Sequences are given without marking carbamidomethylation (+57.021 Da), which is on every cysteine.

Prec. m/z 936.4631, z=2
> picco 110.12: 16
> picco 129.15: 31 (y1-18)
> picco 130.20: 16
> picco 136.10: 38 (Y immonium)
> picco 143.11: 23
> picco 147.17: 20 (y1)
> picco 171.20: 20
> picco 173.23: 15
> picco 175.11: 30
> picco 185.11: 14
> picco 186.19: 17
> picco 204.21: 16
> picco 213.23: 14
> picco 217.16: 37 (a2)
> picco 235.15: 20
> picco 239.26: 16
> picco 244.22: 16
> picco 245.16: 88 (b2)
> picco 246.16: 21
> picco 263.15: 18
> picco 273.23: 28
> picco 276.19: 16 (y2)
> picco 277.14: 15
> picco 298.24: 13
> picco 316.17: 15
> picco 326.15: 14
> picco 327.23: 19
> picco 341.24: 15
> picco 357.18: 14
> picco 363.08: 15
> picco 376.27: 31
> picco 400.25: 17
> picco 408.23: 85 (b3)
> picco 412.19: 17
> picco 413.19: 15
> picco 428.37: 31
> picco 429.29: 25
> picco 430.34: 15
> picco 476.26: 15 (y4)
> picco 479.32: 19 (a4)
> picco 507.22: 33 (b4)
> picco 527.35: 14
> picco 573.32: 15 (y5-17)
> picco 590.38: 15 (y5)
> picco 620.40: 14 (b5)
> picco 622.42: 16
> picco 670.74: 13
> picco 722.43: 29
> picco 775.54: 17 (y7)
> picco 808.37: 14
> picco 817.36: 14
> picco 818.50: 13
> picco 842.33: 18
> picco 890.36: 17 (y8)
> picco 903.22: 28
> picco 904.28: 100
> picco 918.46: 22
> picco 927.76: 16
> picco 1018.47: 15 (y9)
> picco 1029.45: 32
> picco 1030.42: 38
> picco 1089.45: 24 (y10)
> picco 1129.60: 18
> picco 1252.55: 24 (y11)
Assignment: MLYVIYAQDNANSLEK
Certainty: confident
Also possible: none close
Mods: none | Formula: C83H130N20O27S | Calculated monoisotopic mass: 1870.9135 Da | Explained intensity: 35% | Bonds covered: 12 of 15 | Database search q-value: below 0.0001

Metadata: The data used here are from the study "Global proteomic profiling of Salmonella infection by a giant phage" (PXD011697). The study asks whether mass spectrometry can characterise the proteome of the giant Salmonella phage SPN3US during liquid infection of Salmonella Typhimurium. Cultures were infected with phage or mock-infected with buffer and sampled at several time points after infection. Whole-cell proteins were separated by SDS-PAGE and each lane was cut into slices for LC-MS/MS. The protease here was trypsin. Tandem mass spectra were obtained on Orbitrap Fusion Lumos. Fragment tolerance: 0.5 m/z.